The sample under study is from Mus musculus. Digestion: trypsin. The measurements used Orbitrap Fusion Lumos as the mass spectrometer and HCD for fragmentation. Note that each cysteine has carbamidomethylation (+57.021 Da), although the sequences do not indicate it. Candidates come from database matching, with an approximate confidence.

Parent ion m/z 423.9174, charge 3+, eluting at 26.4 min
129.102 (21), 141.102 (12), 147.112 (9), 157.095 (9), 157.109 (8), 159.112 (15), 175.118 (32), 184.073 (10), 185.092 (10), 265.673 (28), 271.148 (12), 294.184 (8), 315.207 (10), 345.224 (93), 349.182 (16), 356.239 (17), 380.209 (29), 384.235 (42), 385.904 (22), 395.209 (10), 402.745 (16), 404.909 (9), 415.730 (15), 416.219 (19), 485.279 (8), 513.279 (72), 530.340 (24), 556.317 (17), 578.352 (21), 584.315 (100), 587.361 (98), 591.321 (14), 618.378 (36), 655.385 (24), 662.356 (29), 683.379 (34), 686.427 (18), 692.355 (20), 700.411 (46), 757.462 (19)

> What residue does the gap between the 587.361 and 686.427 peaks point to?
Delta = 99.066; match: valine (V) (residue mass 99.068).

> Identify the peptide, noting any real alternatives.
RNIEAVK[GG]GLR (confidence 0.99)

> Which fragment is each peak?
157.109 (y1-H2O); 175.118 (y1); 271.148 (b2); 294.184 (y4²⁺); 345.224 (y3); 356.239 (a3); 384.235 (b3); 485.279 (a4); 513.279 (b4); 556.317 (a5); 584.315 (b5); 587.361 (y4); 655.385 (a6); 683.379 (b6); 686.427 (y5); 757.462 (y6)